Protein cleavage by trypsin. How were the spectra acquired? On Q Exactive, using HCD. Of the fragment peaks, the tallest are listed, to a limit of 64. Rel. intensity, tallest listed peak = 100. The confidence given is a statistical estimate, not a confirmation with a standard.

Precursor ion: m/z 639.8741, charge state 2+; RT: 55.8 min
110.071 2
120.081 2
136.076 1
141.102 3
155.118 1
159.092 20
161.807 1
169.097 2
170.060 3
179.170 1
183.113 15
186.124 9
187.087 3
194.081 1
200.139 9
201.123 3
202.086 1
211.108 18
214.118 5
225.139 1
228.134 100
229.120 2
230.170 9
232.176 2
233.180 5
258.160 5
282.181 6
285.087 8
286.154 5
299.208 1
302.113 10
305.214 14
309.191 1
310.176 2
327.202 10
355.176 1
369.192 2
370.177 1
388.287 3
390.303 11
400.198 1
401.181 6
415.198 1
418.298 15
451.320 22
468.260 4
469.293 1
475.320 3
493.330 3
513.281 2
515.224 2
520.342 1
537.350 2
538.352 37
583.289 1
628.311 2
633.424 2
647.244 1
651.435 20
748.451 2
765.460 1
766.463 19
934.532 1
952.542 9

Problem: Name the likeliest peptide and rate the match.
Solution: LNVWDLSK(+304.21)
Confidence: firm, 99%
Lower-ranked matches: nothing close

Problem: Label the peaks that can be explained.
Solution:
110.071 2 unassigned
120.081 2 unassigned
136.076 1 unassigned
141.102 3 unassigned
155.118 1 unassigned
159.092 20 W immonium
161.807 1 unassigned
169.097 2 unassigned
170.060 3 unassigned
179.170 1 unassigned
183.113 15 int(LS-H2O)
186.124 9 int(NV-CO)
187.087 3 unassigned
194.081 1 unassigned
200.139 9 a2
201.123 3 int(LS)
202.086 1 unassigned
211.108 18 b2-NH3
214.118 5 int(NV)
225.139 1 unassigned
228.134 100 b2
229.120 2 int(DL)
230.170 9 unassigned
232.176 2 unassigned
233.180 5 unassigned
258.160 5 int(VW-CO)
282.181 6 unassigned
285.087 8 unassigned
286.154 5 int(VW)
299.208 1 a3
302.113 10 int(WD)
305.214 14 tag ion
309.191 1 b3-H2O
310.176 2 b3-NH3
327.202 10 b3
355.176 1 unassigned
369.192 2 unassigned
370.177 1 unassigned
388.287 3 unassigned
390.303 11 unassigned
400.198 1 int(NVW)
401.181 6 int(VWD)
415.198 1 int(WDL)
418.298 15 unassigned
451.320 22 y1
468.260 4 y5-NH3 2+
469.293 1 unassigned
475.320 3 unassigned
493.330 3 unassigned
513.281 2 b4
515.224 2 int(NVWD)
520.342 1 y2-H2O
537.350 2 unassigned
538.352 37 y2
583.289 1 unassigned
628.311 2 b5
633.424 2 y3-H2O
647.244 1 unassigned
651.435 20 y3
748.451 2 y4-H2O
765.460 1 unassigned
766.463 19 y4
934.532 1 y5-H2O
952.542 9 y5

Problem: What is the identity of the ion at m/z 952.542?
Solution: You are looking at y5 at m/z 952.542, which corresponds to the last 5 residues (WDLSK), charge 1+.

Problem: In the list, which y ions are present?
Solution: y1, y2, y3, y4 and y5.

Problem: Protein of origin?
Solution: Histone-binding protein RBBP4 (RBBP4, Q09028), residues 342 to 349; the same sequence is also encoded elsewhere (other genes: 1).